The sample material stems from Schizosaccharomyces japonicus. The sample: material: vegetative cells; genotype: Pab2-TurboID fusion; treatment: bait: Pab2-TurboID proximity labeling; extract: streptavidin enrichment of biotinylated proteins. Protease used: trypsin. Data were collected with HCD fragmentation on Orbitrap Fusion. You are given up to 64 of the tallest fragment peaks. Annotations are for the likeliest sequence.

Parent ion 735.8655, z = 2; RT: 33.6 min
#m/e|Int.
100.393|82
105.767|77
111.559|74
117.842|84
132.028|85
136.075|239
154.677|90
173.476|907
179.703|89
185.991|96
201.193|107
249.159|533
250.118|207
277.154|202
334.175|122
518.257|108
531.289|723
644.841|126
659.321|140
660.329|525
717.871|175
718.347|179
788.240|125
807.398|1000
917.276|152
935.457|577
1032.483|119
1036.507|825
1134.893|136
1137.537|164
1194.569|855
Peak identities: y7 807.40, y11 1194.57, y9 1036.51, y5 531.29, y8 935.46, a2 249.16, y6 660.33, imm(Y) 136.08, b2 277.15, y10 1137.54, b3 334.18, b5-H2O 518.26
Candidate peptides:
- YLGTTQFEPTSAR - very strong, 99%
Mods: none; Chemical formula: C65H99N17O22; Calculated monoisotopic mass: 1469.7151 Da; Precursor error: +0.9 ppm; Bonds covered: 7 of 12; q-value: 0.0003; Source protein: Aminopeptidase (ape2, B6JXP0); Residues: 138-150; Neutral mass: 1469.716 Da; Order not shown by the fragments: Y1-L2, P9-R13